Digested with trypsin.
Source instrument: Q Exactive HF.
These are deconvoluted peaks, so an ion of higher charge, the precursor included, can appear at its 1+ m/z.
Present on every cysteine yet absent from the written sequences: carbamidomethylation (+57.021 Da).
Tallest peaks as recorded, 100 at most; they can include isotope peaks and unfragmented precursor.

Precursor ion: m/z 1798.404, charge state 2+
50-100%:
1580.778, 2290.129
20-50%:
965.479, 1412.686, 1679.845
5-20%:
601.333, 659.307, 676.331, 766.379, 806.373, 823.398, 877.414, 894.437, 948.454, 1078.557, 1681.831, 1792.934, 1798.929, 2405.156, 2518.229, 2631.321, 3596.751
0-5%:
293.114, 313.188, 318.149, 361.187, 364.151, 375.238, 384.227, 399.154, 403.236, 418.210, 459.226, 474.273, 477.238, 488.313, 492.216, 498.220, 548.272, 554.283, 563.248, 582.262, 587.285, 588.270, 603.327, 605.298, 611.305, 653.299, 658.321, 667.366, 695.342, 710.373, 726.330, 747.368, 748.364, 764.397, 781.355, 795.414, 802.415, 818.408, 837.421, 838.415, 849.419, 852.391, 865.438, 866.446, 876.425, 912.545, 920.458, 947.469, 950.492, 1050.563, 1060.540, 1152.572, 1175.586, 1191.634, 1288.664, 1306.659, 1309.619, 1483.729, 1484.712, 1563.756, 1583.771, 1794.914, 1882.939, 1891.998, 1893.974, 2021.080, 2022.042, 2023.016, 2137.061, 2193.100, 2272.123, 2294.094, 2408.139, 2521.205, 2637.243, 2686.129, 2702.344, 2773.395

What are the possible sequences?
QAIYEAFAAILDPGDEVIVPAPYWTTYPESIR [confident]

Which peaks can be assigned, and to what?
ion	m/z
y3	375.238
y5	601.333
y6	764.397
y7	865.438
y9	1152.572
y11	1412.686
y12	1483.729
y13	1580.778
y14	1679.845
y15	1792.934
y16	1891.998
y17	2021.080
y19	2193.100
y20	2290.129
y21	2405.156
y22	2518.229
y23	2631.321
y24	2702.344
y25	2773.395
b3	313.188
b5	605.298
b6	676.331
b7	823.398
b8	894.437
b9	965.479
b10	1078.557
b11	1191.634
b12	1306.659
y6-NH3	747.368
y13-NH3	1563.756
y20-H2O	2272.123
b4-NH3	459.226
b5-H2O	587.285
b5-NH3	588.270
b6-H2O	658.321
b6-NH3	659.307
b7-NH3	806.373
b8-H2O	876.425
b8-NH3	877.414
b9-H2O	947.469
b9-NH3	948.454
b10-H2O	1060.540
b12-H2O	1288.664
a8	866.446
a10	1050.563
int YE	293.114
int AFAA	361.187
int YEA	364.151
int PGDE	399.154
int FAAI	403.236
int AIYE	477.238
int PGDEV	498.220
int PGDEVI	611.305

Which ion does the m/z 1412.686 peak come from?
The ion observed at m/z 1412.686 is y11. It represents the last 11 residues (PYWTTYPESIR), charge 1+.

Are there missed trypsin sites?
Count: 0.